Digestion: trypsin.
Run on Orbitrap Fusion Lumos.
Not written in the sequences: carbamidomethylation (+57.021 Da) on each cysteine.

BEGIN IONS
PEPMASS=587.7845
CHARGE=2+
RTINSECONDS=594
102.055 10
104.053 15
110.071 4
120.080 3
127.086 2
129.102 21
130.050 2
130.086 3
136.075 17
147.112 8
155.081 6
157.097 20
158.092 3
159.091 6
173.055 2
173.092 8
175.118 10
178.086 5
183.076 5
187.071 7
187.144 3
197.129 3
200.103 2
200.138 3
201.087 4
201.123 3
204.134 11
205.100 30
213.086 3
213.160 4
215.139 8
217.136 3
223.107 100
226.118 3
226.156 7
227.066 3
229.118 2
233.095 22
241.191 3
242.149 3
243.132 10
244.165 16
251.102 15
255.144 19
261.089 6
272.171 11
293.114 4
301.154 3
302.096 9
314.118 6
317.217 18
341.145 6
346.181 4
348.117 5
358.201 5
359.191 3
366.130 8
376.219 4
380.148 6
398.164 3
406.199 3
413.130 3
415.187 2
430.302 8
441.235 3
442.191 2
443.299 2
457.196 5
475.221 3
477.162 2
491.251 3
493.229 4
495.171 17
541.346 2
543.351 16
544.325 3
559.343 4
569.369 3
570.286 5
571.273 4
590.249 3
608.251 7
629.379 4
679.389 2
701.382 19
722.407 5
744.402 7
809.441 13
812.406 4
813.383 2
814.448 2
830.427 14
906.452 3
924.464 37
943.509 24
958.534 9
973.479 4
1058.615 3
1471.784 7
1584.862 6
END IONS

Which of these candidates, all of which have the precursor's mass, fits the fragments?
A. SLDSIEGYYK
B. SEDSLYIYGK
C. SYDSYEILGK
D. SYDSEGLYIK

C, that is, SYDSYEILGK.

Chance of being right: 99%
Peaks accounted for: a2 at 223.107 | y8 at 924.464 | b2-H2O at 233.095 | y1-H2O at 129.102 | y3 at 317.217 | internal-DSYE at 495.171 | Imm-Y at 136.075 | b2 at 251.102 | y7 at 809.441 | y2 at 204.134 | Imm-E at 102.055 | b3 at 366.130 | y1 at 147.112 | y4 at 430.302 | b3-H2O at 348.117 | y6 at 722.407 | internal-SYEI at 493.229 | y5 at 559.343 | y1-NH3 at 130.086 | y8-H2O at 906.452 | internal-YEI at 406.199